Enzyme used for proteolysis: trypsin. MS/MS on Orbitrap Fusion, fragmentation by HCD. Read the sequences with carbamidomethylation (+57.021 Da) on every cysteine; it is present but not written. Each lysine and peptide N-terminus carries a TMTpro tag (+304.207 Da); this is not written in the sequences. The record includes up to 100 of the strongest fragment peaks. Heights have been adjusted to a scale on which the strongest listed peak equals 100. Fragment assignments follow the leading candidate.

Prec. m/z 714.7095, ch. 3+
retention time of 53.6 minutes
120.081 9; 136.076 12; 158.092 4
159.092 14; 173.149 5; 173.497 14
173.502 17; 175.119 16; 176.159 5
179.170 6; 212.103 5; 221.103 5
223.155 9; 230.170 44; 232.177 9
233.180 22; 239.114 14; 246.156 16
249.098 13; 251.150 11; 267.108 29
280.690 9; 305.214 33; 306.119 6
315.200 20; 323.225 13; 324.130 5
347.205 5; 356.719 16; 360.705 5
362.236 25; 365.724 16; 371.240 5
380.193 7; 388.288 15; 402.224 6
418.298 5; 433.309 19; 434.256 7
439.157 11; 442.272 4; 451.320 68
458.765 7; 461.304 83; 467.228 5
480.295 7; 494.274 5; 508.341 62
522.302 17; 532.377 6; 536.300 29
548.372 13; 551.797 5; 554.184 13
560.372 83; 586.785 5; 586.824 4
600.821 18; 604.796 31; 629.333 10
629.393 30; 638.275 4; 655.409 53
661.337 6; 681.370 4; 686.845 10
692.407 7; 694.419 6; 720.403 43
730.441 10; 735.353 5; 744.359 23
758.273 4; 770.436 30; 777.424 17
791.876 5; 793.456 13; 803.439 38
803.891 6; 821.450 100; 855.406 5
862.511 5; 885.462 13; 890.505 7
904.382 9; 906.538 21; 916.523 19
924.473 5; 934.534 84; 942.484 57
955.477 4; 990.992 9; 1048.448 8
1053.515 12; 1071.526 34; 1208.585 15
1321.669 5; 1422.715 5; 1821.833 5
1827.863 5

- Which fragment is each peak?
  - 451.320: y1+
- 508.341: y2+
- 655.409: y3+
- 770.436: y4+
- 885.462: y5+
- 942.484: y6+
- 1071.526: y7+
- 1208.585: y8+
- 604.796: y8++
- 1321.669: y9+
- 661.337: y9++
- 1422.715: y10+
- 791.876: y11++
- 362.236: b1+
- 461.304: b2+
- 560.372: b3+
- 720.403: b4+
- 821.450: b5+
- 934.534: b6+
- 536.300: b7++
- 600.821: b8++
- 629.333: b9++
- 686.845: b10++
- 744.359: b11++
- 924.473: y6-H2O+
- 1053.515: y7-H2O+
- 803.439: b5-H2O+
- 916.523: b6-H2O+
- 735.353: b11-H2O++
- 433.309: a2+
- 532.377: a3+
- 692.407: a4+
- 793.456: a5+
- 906.538: a6+
- 223.155: internal LH-CO
- 239.114: internal HE-CO
- 249.098: internal HE-H2O
- 251.150: internal LH
- 267.108: internal HE
- 306.119: internal HEG-H2O
- 324.130: internal HEG
- 380.193: internal LHE
- 439.157: internal HEGD
- 120.081: immonium F
- 305.214: intact tag

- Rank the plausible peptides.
  GVVCTLHEGDDFGK
Posterior probability: 99%

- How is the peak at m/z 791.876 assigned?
  The identity of the m/z 791.876 peak is y11++: the last 11 residues (CTLHEGDDFGK), charge 2+.

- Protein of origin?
  Rap guanine nucleotide exchange factor 4 (Rapgef4, D3KR63), residues 410 to 423.

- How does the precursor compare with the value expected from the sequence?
  m/z calculated: 714.7097. Resulting error: -0.3 ppm.